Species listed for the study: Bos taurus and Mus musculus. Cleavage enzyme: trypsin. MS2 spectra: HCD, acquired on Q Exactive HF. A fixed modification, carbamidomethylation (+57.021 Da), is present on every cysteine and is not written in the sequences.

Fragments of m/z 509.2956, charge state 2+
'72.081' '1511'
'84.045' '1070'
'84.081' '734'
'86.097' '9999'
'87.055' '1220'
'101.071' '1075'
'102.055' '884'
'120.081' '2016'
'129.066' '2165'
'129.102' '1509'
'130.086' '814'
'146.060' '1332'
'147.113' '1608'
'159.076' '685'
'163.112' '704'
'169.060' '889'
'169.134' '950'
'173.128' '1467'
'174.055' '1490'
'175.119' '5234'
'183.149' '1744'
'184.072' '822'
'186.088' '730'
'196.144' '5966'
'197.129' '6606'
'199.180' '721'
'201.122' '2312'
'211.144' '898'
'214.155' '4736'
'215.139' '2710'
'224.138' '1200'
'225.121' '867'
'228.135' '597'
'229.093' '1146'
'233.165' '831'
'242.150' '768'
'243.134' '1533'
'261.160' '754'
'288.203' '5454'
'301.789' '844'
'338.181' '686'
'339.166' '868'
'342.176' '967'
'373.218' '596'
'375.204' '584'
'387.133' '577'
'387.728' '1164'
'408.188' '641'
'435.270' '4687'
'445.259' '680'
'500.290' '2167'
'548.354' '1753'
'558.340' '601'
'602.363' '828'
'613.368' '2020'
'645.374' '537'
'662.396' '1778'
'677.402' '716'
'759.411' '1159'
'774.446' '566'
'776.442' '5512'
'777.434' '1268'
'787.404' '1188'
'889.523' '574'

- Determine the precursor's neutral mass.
  With 1.00728 as the proton mass, (m/z − 1.00728) × 2 = 1016.577 Da.

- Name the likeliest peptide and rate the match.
  1. QINNIFLR | secure

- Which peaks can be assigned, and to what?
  {"86.097": "immonium L/I", "776.442": "y6", "288.203": "y2", "175.119": "y1", "214.155": "a2", "435.270": "y3", "500.290": "precursor-H2O 2+", "120.081": "immonium F", "662.396": "y5", "548.354": "y4", "87.055": "immonium N", "224.138": "b2-H2O", "759.411": "y6-NH3", "229.093": "internal NN", "101.071": "a1", "84.045": "immonium Q-NH3", "342.176": "internal INN", "339.166": "b3-NH3", "225.121": "b2-NH3", "233.165": "internal IF-CO", "242.150": "b2", "261.160": "internal IF", "338.181": "b3-H2O", "445.259": "y7 2+", "228.135": "internal IN", "375.204": "internal NIF", "889.523": "y7", "645.374": "y5-NH3"}

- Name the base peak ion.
  m/z 86.097 represents immonium L/I, namely the immonium ion of leucine or isoleucine.

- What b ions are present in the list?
  b2.